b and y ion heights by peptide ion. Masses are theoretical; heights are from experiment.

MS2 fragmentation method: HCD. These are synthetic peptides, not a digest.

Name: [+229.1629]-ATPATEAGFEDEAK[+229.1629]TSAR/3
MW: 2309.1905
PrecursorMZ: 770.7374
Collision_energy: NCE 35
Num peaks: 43
175.1190 400 y1
246.1561 60 y2
301.2073 709 b1
333.1881 80 y3
396.2505 30 y5(2+)
402.2550 889 b2
431.7690 330 y6(2+)
434.2358 120 y4
496.2903 999 y7(2+)
553.8038 320 y8(2+)
570.3448 270 b4
618.3251 40 y9(2+)
671.3926 270 b5
691.8593 110 y10(2+)
720.3701 160 y11(2+)
755.8886 390 y12(2+)
791.4937 70 y5
800.4351 390 b6
820.4099 90 y13(2+)
862.5308 140 y6
870.9337 200 y14(2+)
871.4723 320 b7
906.4523 130 y15(2+)
928.4937 360 b8
938.9883 90 b14(2+)
954.9786 859 y16(2+)
989.5121 40 b15(2+)
991.5734 220 y7
1005.5025 300 y17(2+)
1033.0281 70 b16(2+)
1068.5466 280 b17(2+)
1075.5621 90 b9
1106.6003 170 y8
1204.6047 100 b10
1235.6429 160 y9
1319.6317 280 b11
1382.7113 90 y10
1439.7328 240 y11
1448.6743 60 b12
1510.7699 170 y12
1639.8125 70 y13
1740.8602 60 y14
1811.8973 40 y15

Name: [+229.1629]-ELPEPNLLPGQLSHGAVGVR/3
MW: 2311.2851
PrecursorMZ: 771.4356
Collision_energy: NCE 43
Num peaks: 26
175.1190 120 y1
274.1874 10 y2
331.2088 130 y3
348.2010 50 y7(2+)
359.2128 470 b1
391.7170 20 y8(2+)
430.2773 50 y4
472.2969 889 b2
501.3144 40 y5
512.2883 20 y10(2+)
540.7991 20 y11(2+)
558.3358 200 y6
569.3496 80 b3
589.3254 30 y12(2+)
695.3947 120 y7
698.3922 999 b4
782.4268 170 y8
795.4450 10 b5
895.5108 70 y9
909.4879 400 b6
1022.5720 70 b7
1023.5694 40 y10
1080.5908 60 y11
1135.6560 20 b8
1177.6437 410 y12
1290.7277 20 y13

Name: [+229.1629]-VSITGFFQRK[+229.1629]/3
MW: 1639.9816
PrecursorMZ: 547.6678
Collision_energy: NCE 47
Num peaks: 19
266.6920 20 y2(2+)
329.2386 599 b1
330.7213 30 y3(2+)
376.2757 879 y1
416.2707 999 b2
529.3547 360 b3
613.3664 60 y8(2+)
630.4024 300 b4
633.3638 50 b9(2+)
656.8824 150 y9(2+)
687.4238 769 b5
807.5038 110 y4
834.4922 220 b6
954.5723 20 y5
981.5607 30 b7
1011.5937 90 y6
1112.6414 150 y7
1225.7255 40 y8
1312.7574 90 y9

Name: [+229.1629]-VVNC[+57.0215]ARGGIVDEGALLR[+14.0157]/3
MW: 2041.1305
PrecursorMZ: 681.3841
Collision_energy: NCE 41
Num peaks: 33
189.1346 999 y1
272.1843 20 y5(2+)
302.2187 50 y2
329.2386 999 b1
415.3027 40 y3
428.3070 689 b2
465.2631 80 b6(2+)
486.3398 30 y4
522.2845 30 b8(2+)
542.3500 629 b3
543.3613 300 y5
578.8265 120 b9(2+)
628.3608 110 b10(2+)
635.3673 20 y12(2+)
670.8859 20 y13(2+)
672.4039 509 y6
685.8742 589 b11(2+)
702.3806 140 b4
750.3955 160 b12(2+)
750.9012 320 y14(2+)
773.4177 120 b5
778.9062 390 b13(2+)
787.4308 220 y7
807.9227 210 y15(2+)
814.4248 340 b14(2+)
857.4568 450 y16(2+)
870.9669 80 b15(2+)
886.4993 180 y8
927.5089 50 b16(2+)
1056.6047 80 y10
1113.6262 150 y11
1370.7412 20 b11
1556.8053 30 b13